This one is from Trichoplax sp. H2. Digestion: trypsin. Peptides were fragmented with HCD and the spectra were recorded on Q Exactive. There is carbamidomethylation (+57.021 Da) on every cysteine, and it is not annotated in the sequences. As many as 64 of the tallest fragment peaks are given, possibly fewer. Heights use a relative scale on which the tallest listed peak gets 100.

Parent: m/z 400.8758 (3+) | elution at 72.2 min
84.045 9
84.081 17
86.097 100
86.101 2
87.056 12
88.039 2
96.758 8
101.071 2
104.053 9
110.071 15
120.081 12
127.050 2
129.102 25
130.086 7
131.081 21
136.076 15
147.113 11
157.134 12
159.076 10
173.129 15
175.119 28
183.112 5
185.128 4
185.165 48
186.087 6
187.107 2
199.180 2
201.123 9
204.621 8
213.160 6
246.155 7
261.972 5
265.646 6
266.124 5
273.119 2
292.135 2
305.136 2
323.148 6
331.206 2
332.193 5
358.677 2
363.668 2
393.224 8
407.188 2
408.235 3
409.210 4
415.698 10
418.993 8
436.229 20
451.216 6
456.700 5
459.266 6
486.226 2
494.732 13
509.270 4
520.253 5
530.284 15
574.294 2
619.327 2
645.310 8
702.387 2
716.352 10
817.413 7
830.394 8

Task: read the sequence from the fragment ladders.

Precursor at m/z 400.8758 and 3+, hence neutral mass 1199.606 Da.

y-ion series, C-terminus onward, starting at 19.018 (water plus a proton):
y1 175.119: +156.101 = R
y2 246.155: +71.036 = A
y3 393.224: +147.069 = F
y4 530.284: +137.060 = H
y5 645.310: +115.026 = D
y6 716.352: +71.042 = A
y7 830.394: +114.042 = N
Step from the last y ion to MH+: 370.22 = unidentified residues

That gives {370.22}NADHFAR; these steps do not settle the rest.

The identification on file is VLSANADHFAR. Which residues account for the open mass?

Gap 370.22 -> VLSA (370.222)
Peptide mass: 1199.605 Da (calculated).

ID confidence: confident, 99%
Explained peaks:
Imm-L/I 86.097
Imm-N 87.056
Imm-D 88.039
Imm-H 110.071
Imm-F 120.081
int. SA-CO 131.081
int. SA 159.076
int. LS-CO 173.129
y(1) 175.119
int. LS-H2O 183.112
a(2) 185.165
int. AN 186.087
int. LS 201.123
b(2) 213.160
y(2) 246.155
y(4)(2+) 265.646
int. SAN 273.119
y(6)(2+) 358.677
y(3) 393.224
y(7)-NH3(2+) 407.188
y(7)(2+) 415.698
y(8)(2+) 451.216
y(9)(2+) 494.732
y(4) 530.284
y(5) 645.310
y(6) 716.352
y(7) 830.394
Likely co-fragmented peptide: LASIDKDGINR [z=3] - b(2) 185.128, y(4) 459.266, y(5) 574.294, y(6) 702.387, y(7) 817.413